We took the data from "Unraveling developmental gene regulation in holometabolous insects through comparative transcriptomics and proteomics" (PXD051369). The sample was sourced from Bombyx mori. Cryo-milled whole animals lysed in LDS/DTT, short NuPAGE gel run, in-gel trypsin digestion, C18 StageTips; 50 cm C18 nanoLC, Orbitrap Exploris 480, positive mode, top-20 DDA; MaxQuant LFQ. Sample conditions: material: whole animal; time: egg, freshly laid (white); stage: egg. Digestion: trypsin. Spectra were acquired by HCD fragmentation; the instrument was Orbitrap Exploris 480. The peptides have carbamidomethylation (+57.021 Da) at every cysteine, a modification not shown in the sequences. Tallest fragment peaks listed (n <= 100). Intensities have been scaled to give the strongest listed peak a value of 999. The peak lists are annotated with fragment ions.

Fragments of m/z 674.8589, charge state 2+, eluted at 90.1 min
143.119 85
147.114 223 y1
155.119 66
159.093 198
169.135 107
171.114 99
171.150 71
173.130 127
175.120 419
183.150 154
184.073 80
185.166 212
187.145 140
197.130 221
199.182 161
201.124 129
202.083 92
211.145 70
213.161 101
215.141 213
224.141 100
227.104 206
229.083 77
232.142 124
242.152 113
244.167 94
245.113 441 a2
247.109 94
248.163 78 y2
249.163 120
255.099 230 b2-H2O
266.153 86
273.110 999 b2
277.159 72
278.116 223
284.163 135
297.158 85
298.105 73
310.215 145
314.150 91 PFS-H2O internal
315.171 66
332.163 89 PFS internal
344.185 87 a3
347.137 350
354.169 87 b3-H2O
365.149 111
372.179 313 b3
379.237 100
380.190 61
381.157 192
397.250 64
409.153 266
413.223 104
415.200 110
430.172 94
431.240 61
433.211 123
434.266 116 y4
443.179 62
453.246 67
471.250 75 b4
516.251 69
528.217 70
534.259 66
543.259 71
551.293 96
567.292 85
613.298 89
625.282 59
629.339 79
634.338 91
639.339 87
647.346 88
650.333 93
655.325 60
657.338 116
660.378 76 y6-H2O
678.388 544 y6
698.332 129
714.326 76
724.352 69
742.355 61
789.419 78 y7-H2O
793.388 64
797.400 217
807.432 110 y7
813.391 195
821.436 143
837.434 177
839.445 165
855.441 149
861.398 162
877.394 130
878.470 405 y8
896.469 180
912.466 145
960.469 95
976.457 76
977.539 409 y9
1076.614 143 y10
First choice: [+42.0106]-TEVVAEPFSVTK - likely, 75%